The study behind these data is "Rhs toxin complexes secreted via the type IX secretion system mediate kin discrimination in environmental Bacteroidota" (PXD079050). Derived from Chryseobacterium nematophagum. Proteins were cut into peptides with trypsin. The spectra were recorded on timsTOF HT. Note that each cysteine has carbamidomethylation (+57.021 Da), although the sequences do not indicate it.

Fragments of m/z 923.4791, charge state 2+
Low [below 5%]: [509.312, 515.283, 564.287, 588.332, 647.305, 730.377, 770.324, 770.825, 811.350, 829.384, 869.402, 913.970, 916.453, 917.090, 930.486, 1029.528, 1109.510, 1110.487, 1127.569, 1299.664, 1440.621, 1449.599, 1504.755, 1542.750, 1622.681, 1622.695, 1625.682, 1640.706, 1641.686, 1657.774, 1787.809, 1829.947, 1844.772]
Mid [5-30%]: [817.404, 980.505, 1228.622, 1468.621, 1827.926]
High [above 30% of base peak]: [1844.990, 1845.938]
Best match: GSLKESQWIGLAQEGDK
Estimated probability: 90%
Monoisotopic mass: 1844.9268 Da; Intensity explained: 45%; Bonds covered: 5 of 16; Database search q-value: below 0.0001; From protein: Large ribosomal subunit assembly factor BipA (typA, A0A3M7TIZ1); Protein positions: 226-242; Protein's organism: Chryseobacterium nematophagum; Precursor neutral mass: 1844.944 Da
What each peak is: y6 647.305 | y8 817.404 | y9 930.486 | b5 515.283 | b7 730.377 | b8 916.453 | b9 1029.528 | precursor 1845.938